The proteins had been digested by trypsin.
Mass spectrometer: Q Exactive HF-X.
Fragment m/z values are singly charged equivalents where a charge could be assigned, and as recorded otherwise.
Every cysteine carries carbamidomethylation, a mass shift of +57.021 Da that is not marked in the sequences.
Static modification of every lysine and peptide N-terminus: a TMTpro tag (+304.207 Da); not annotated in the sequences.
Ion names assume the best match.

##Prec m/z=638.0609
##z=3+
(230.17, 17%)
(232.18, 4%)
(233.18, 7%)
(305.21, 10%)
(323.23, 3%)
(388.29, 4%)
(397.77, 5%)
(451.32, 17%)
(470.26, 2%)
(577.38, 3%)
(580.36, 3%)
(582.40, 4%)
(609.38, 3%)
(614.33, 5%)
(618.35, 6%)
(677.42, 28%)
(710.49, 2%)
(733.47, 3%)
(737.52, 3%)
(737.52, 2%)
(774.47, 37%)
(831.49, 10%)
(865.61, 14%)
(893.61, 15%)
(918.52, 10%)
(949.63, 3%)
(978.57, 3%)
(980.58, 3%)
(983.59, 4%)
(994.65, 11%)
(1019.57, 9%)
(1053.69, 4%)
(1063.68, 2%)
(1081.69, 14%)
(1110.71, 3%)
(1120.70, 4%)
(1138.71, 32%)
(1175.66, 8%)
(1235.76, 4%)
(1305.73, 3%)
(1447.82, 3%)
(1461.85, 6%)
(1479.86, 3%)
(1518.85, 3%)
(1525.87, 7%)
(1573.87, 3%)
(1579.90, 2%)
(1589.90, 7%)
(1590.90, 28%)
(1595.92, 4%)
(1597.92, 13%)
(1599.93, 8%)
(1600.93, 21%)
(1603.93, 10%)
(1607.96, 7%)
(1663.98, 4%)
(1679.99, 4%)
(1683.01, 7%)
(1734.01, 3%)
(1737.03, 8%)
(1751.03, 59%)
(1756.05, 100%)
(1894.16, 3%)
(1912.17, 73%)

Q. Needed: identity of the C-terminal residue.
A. K, that is, lysine.

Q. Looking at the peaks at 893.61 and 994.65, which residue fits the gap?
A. Gap of 101.04 observed, consistent with residue mass 101.05 for threonine (T).

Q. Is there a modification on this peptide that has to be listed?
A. None.

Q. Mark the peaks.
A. y1 at 451.32; y2 at 580.36; y3 at 677.42; y4 at 774.47; y5 at 831.49; y6 at 918.52; y7 at 1019.57; y9 at 1175.66; b1 at 737.52; b2++ at 397.77; b3 at 893.61; b4 at 994.65; b5 at 1081.69; b6 at 1138.71; b7 at 1235.76; b9 at 1461.85; b5-H2O at 1063.68; b6-H2O at 1120.70; b7-H2O++ at 609.38; a3 at 865.61; a5 at 1053.69; a6 at 1110.71; p at 1912.17; whole tag at 305.21

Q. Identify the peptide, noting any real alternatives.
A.
  KGVTSGPPEK (very strong, 99%)